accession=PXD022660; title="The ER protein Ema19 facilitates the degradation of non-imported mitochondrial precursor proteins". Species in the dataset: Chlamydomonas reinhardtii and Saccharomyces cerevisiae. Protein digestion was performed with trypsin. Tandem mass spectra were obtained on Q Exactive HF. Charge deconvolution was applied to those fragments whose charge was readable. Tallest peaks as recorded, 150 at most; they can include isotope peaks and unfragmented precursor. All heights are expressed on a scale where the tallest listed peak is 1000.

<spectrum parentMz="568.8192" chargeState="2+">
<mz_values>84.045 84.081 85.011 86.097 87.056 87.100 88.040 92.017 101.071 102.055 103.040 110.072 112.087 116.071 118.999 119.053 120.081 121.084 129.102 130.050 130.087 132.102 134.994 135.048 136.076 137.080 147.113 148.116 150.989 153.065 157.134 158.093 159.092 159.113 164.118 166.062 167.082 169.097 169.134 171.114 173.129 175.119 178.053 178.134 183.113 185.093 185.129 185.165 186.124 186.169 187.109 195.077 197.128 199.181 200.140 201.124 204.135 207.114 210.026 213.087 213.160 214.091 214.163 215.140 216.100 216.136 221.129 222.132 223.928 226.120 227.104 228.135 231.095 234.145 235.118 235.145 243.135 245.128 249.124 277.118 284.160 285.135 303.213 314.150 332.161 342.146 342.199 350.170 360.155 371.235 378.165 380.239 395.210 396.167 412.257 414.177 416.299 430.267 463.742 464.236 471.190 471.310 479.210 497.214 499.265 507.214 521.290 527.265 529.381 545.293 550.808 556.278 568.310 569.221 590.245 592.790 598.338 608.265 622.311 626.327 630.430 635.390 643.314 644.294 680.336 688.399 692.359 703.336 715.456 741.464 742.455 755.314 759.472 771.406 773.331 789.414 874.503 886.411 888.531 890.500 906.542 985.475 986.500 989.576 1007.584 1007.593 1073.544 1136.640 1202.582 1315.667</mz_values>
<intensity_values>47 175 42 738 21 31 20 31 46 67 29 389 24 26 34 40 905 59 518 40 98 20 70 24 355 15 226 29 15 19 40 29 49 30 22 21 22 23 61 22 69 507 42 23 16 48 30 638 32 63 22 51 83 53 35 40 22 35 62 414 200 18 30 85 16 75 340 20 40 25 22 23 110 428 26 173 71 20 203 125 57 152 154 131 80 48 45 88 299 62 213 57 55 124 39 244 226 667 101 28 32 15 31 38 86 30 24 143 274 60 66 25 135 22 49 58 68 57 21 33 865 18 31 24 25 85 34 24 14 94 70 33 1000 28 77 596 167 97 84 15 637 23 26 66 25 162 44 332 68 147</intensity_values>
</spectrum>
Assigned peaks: y1 175.12, y2 303.21, y3 416.30, y4 529.38, y5 630.43, y6 759.47, y6++ 380.24, y7 906.54, y8 1007.59, b1 130.05, b2 231.10, b3 378.17, b4 507.21, b5 608.27, y1-NH3 158.09, y6-H2O 741.46, y6-NH3 742.46, y6-H2O++ 371.24, y7-H2O 888.53, y8-H2O 989.58, b2-H2O 213.09, b3-H2O 360.16, b5-H2O 590.25, b6-H2O 703.34, a1 102.06, a3 350.17, internal TL-H2O 197.13, internal TL 215.14, internal TF-CO 221.13, internal TF 249.12, internal FE 277.12, imm(E-H2O) 84.05, imm(K-NH3) 84.08, imm(L/I) 86.10, imm(R-NH3) 112.09, imm(F) 120.08, imm(L/I) isotope 87.10, imm(F) isotope 121.08, b2-H2O isotope 214.09, internal TF-CO isotope 222.13
Assignment: (ac)-STFETLIKR
Certainty: almost certain
Modified residues: acetylation on the N-terminus | Elemental formula: C51H85N13O16 | Calculated mass: 1135.6237 Da | Mass error: +0.1 ppm | Bonds covered: 8 of 8 | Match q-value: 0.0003 | Protein match: Protein MRH1 (MRH1, Q12117) | Precursor neutral mass: 1135.624 Da